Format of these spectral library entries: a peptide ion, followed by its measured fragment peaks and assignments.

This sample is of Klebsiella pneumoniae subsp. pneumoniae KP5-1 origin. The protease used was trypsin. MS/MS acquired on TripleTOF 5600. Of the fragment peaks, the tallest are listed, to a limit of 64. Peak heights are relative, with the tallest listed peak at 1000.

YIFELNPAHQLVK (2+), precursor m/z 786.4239
277.134 | 1000
424.218 | 276 <b3>
438.199 | 278
470.289 | 276 <y4-NH3>
529.260 | 276
546.230 | 414
553.251 | 416 <b4>
573.280 | 313
646.352 | 276 <PAHQLV internal>
648.333 | 552 <b5-H2O>
695.349 | 276
747.381 | 276
752.356 | 313
755.352 | 278
757.414 | 414
769.331 | 326
783.429 | 727
792.462 | 824 <y7>
890.446 | 278
906.508 | 995 <y8>
947.456 | 313
1019.627 | 690
1037.540 | 276
1118.821 | 326
1130.679 | 313
1148.594 | 414
1295.742 | 451
1310.603 | 276
1326.662 | 276 <b11>
1425.736 | 589 <b12>
1491.700 | 276
1516.711 | 326
1546.816 | 276
Confidence in the match: 0.99

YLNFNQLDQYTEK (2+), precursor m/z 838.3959
249.161 | 317 <a2>
258.143 | 49 <y2-H2O>
262.116 | 81 <NF internal>
277.152 | 228 <b2>
357.146 | 50
377.198 | 122 <y3>
391.183 | 196
540.259 | 220 <y4>
622.344 | 56
626.315 | 105
635.270 | 74 <b5-NH3>
650.306 | 74 <y5-H2O>
652.300 | 74 <b5>
668.286 | 99
700.321 | 99 <y11 2+>
763.347 | 130
783.342 | 220 <y6>
785.898 | 81
799.626 | 105
829.381 | 74 <parent-H2O 2+>
830.415 | 122
846.396 | 99
894.462 | 73
896.422 | 464 <y7>
975.401 | 74
1006.443 | 74
1019.555 | 90
1024.479 | 196 <y8>
1030.609 | 56
1038.514 | 49
1070.532 | 49
1121.472 | 74
1138.523 | 537 <y9>
1143.498 | 50
1149.527 | 49
1253.537 | 49
1265.563 | 49
1268.530 | 49
1271.571 | 56
1278.525 | 74
1285.621 | 343
1295.568 | 74
1298.662 | 49
1349.616 | 49
1382.560 | 50
1399.618 | 221 <y11>
1400.641 | 74 <b11>
1559.746 | 108
1641.721 | 75
1675.765 | 1000 <parent>
2493.401 | 90
Confidence in the match: 0.99